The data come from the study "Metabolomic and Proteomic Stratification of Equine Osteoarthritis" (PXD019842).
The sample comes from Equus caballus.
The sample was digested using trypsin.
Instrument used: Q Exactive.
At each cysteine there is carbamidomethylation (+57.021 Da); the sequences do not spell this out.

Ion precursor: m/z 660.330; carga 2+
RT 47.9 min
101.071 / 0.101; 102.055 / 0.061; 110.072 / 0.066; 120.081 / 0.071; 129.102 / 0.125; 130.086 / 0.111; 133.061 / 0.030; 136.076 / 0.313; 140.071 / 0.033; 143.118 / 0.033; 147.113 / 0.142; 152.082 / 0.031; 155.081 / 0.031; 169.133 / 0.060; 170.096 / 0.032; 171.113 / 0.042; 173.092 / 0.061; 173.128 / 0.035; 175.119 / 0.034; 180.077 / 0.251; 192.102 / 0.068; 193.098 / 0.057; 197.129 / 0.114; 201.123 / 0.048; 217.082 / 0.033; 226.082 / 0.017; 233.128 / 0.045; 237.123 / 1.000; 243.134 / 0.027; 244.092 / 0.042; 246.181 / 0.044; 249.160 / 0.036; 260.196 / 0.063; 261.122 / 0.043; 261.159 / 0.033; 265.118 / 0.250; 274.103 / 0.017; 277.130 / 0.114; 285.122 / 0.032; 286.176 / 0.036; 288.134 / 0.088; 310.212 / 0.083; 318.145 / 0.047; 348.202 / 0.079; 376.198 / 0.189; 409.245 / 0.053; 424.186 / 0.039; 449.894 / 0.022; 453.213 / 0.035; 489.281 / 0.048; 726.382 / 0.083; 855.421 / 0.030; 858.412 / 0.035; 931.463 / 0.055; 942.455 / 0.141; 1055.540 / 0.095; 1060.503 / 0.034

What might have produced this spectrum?
TYLSEGPYYVK, 0.99

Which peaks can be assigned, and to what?
147.113 -> y1, 246.181 -> y2, 409.245 -> y3, 726.382 -> y6, 855.421 -> y7, 942.455 -> y8, 1055.540 -> y9, 265.118 -> b2, 129.102 -> y1-H2O, 130.086 -> y1-NH3, 237.123 -> a2, 155.081 -> internal-GP, 173.128 -> internal-LS-CO, 201.123 -> internal-LS, 217.082 -> internal-SE, 233.128 -> internal-PY-CO, 261.122 -> internal-PY, 274.103 -> internal-SEG, 318.145 -> internal-GPY, 424.186 -> internal-PYY, 102.055 -> immonium E, 136.076 -> immonium Y

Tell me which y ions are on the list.
y1, y2, y3, y6, y7, y8 and y9.

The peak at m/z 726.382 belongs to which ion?
The peak at m/z 726.382 is y6: the last 6 residues (GPYYVK), charge 1+.